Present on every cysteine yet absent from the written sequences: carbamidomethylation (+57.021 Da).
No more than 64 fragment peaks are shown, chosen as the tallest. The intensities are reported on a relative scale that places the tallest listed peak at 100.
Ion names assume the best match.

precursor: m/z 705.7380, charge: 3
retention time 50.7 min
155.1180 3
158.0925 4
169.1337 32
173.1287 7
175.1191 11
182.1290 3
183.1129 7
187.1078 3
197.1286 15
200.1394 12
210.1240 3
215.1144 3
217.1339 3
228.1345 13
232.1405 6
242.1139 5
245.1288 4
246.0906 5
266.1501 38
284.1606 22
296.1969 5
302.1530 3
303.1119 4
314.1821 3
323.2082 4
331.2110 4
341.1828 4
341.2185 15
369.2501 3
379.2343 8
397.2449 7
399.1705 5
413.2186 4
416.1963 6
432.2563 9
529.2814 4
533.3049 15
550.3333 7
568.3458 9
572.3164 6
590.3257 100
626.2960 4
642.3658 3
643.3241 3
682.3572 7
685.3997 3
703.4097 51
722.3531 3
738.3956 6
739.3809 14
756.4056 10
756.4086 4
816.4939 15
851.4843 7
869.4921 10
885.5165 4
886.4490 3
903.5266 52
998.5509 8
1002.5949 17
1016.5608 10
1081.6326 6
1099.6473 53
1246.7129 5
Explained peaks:
y1-NH3: 158.09
internal-PV-CO: 169.13
y1: 175.12
internal-VS: 187.11
internal-PV: 197.13
a2: 200.14
b2-H2O: 210.12
y2-NH3: 215.11
internal-FP-CO: 217.13
b2: 228.13
y2: 232.14
internal-FP: 245.13
internal-NM: 246.09
internal-PVS-H2O: 266.15
internal-PVS: 284.16
internal-MGL: 302.15
internal-NMG: 303.11
y3-NH3: 314.18
b3-H2O: 323.21
y3: 331.21
b3: 341.22
internal-PVSL: 397.24
internal-LNMG: 416.20
y4: 432.26
y5: 533.30
y11^2: 550.33
b5: 568.35
y6-H2O: 572.32
y6: 590.33
b6-NH3: 682.36
y7-H2O: 685.40
y7: 703.41
b7-H2O: 738.40
b7-NH3: 739.38
b7: 756.41
y8: 816.49
b8-H2O: 851.48
b8: 869.49
y9-H2O: 885.52
y9: 903.53
b9-H2O: 998.55
y10: 1002.59
b9: 1016.56
y11-H2O: 1081.63
y11: 1099.65
y12: 1246.71
Top hit: QVILNMGLFPVSLLGTTVGR
How sure: 99%
Modified residues: none; Formula: C96H163N25O26S; Calculated mass: 2114.1922 Da; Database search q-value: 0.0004; Protein match: Inner membrane complex protein (PF3D7_0522600, Q8I3N7); Protein positions: 391-410; Taxon: Plasmodium falciparum; Stretches of unproven order: Q1-V2, L4-N5, M6-G7

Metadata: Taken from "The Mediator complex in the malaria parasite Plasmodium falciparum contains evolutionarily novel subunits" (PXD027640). Organism: Plasmodium falciparum 3D7. Recorded for this sample: strain: 3D7; genotype: PfMed31 HA-tagged; treatment: bait: PfMed31-HA. The peptides come from proteins digested with trypsin. Spectra were acquired on Q Exactive.